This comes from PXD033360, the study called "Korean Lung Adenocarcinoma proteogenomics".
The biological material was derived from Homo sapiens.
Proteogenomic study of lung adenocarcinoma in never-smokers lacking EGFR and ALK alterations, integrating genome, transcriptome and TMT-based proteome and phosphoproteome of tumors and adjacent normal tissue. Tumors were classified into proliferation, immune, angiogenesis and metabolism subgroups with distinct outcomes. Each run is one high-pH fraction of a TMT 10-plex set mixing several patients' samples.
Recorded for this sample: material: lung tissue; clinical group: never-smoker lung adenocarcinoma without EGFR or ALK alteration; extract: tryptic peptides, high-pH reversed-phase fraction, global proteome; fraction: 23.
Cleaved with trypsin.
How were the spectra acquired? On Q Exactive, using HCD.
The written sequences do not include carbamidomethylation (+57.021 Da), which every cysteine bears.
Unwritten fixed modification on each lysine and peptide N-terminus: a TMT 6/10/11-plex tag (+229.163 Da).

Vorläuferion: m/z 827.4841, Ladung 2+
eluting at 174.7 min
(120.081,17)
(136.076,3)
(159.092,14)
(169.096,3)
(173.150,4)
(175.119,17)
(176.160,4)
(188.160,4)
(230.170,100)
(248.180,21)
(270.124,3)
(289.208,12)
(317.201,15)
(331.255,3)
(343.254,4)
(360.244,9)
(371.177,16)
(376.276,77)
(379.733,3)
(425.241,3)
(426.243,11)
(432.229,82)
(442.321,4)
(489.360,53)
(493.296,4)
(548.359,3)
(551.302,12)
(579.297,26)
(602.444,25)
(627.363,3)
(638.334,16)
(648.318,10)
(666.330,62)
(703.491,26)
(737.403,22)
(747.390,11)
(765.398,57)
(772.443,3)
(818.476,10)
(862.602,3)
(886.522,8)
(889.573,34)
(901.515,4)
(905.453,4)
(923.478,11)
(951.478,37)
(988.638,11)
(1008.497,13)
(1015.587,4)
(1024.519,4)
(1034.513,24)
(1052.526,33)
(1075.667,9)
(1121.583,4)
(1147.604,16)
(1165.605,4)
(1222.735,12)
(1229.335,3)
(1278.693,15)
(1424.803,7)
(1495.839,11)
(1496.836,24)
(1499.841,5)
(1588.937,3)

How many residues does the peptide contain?
10 amino acid residues.

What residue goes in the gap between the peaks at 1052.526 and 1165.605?
It works out to 113.079, which fits leucine or isoleucine (L/I) (residue mass 113.084).

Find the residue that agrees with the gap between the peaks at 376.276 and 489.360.
Here the gap is 113.084, a match for leucine or isoleucine (L/I) with its residue mass of 113.084.

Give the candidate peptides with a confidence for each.
SDFSVWTILK
P(correct): 99%

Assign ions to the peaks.
230.170 cleaved tag | 432.229 b2+ | 376.276 y1+ | 666.330 b4+ | 765.398 b5+ | 489.360 y2+ | 951.478 b6+ | 889.573 y5+ | 1052.526 b7+ | 703.491 y4+ | 579.297 b3+ | 602.444 y3+ | 1034.513 b7-H2O+ | 737.403 a5+ | 120.081 Imm-F | 1147.604 b8-H2O+ | 638.334 a4+ | 1278.693 b9+ | 317.201 b1+ | 159.092 Imm-W | 1222.735 y8+ | 289.208 a1+ | 551.302 a3+ | 988.638 y6+ | 923.478 a6+ | 747.390 b5-H2O+ | 648.318 b4-H2O+ | 818.476 parent-H2O++ | 1075.667 y7+ | 1165.605 b8+

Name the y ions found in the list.
y1, y2, y3, y4, y5, y6, y7 and y8.

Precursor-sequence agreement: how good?
The calculated m/z equals 827.4844; accordingly, the error equals -0.4 ppm.

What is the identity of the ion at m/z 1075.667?
m/z 1075.667 corresponds to y7+, i.e. the last 7 residues (SVWTILK), charge 1+.

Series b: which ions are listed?
b1, b2, b3, b4, b5, b6, b7, b8 and b9.